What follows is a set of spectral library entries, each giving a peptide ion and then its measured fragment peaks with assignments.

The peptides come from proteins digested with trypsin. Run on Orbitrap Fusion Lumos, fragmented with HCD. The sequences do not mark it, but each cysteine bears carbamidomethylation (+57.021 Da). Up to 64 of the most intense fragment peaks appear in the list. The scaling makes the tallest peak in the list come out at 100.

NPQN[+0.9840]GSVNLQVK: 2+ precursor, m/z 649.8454
129.103	14	y1-H2O
130.087	5	y1-NH3
136.076	7	?
147.114	11	y1
173.130	21	?
175.120	12	?
186.125	6	?
195.077	5	b2-NH3
199.072	6	?
201.124	9	?
212.104	6	b2
226.120	8	?
243.109	6	?
246.157	17	?
246.183	7	y2
253.194	18	?
256.093	8	?
281.126	7	?
299.136	7	?
306.111	10	?
323.137	10	b3-NH3
327.132	9	?
340.164	9	b3
374.243	6	y3
441.176	11	?
442.158	11	?
452.183	5	?
455.227	11	?
472.256	23	?
487.331	7	y4
535.292	12	y10-H2O 2+
540.242	16	?
541.231	6	?
543.293	38	?
558.259	5	?
584.337	7	y5-NH3
592.824	21	y11 2+
601.371	17	y5
611.368	6	?
619.881	12	?
632.818	6	?
640.895	79	?
642.362	75	?
697.329	6	?
700.444	11	y6
712.283	6	?
724.413	8	?
741.432	100	?
787.477	7	y7
829.463	6	?
840.502	29	?
844.502	22	y8
898.482	6	?
916.493	9	?
954.545	30	?
959.528	53	y9
970.465	10	?
1011.567	9	?
1029.573	7	?
1034.455	12	?
1052.517	6	?
1053.649	7	?
1070.562	12	y10-NH3
1087.583	8	y10
Probability: 99%

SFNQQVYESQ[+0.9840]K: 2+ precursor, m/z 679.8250
120.082	17	immonium F
129.103	12	y1-H2O
130.086	6	y1-NH3
132.077	10	?
136.077	9	immonium Y
147.115	16	y1
162.092	8	?
175.120	10	?
207.094	5	?
207.115	100	a2
209.057	5	?
226.083	13	?
228.136	4	int. QV
235.110	23	b2
243.111	21	int. NQ
258.146	12	y2-H2O
262.120	6	int. FN
283.141	5	?
293.116	8	int. YE
301.156	4	?
331.149	4	?
336.134	4	?
337.116	5	?
339.169	5	?
349.152	7	b3
354.145	7	?
363.192	37	y3
366.178	7	?
371.171	10	int. NQQ
408.190	4	?
460.189	7	b4-NH3
470.242	5	int. NQQV
474.228	10	y4-H2O
477.209	6	b4
492.233	21	y4
496.744	5	y8-H2O 2+
502.232	6	?
509.189	5	int. YESQ[+0.9840]
536.743	5	?
545.248	5	?
600.354	24	?
601.355	32	?
655.300	64	y5
670.805	4	?
671.318	4	?
700.428	4	?
754.368	52	y6
757.431	4	?
791.730	4	?
864.416	8	y7-H2O
865.408	20	y7-NH3
867.512	7	?
868.525	16	?
882.428	27	y7
926.542	8	?
953.556	19	?
982.550	6	?
983.559	11	?
993.459	19	y8-NH3
1010.486	14	y8
1020.483	10	?
1070.593	8	?
1107.510	14	y9-NH3
1124.532	30	y9
Probability: 98%